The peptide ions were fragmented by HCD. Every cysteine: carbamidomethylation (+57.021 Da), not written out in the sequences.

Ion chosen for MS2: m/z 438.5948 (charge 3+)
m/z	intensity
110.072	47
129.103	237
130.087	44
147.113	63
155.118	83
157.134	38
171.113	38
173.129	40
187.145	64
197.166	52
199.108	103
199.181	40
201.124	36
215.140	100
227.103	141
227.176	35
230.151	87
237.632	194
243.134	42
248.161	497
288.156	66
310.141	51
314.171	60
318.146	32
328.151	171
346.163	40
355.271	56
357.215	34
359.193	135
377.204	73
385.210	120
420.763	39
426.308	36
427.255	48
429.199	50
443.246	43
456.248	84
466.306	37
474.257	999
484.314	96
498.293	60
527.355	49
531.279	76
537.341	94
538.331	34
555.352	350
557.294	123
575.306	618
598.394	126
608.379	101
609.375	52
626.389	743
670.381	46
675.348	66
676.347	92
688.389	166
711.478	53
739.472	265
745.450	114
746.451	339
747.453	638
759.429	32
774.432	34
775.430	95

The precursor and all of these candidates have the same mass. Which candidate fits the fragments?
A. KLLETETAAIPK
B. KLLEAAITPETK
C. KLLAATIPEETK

It is B, KLLEAAITPETK.

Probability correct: 99%
Peak identities: y4 = 474.257, b6 = 626.389, y5 = 575.306, y2 = 248.161, b5 = 555.352, b7 = 739.472, y1-H2O = 129.103, y4++ = 237.632, int(TPE) = 328.151, y6 = 688.389, int(PE) = 227.103, y3-H2O = 359.193, a6 = 598.394, y5-H2O = 557.294, int(LEAA) = 385.210, int(TP) = 199.108, b6-H2O = 608.379, int(IT) = 215.140, b4 = 484.314, b5-H2O = 537.341, y2-H2O = 230.151, y4-H2O = 456.248, y3 = 377.204, y5++ = 288.156, int(IT-CO) = 187.145, y1 = 147.113, int(LEA) = 314.171, b3 = 355.271, a7 = 711.478, int(TPE-H2O) = 310.141, int(TPET) = 429.199, a5 = 527.355, int(LLEA) = 427.255, y6-H2O = 670.381, y1-NH3 = 130.087, int(LE) = 243.134, int(LL-CO) = 199.181, b8++ = 420.763, int(TP-CO) = 171.113, b4-H2O = 466.306, int(LL) = 227.176, b5-NH3 = 538.331, int(AAIT) = 357.215, y7 = 759.429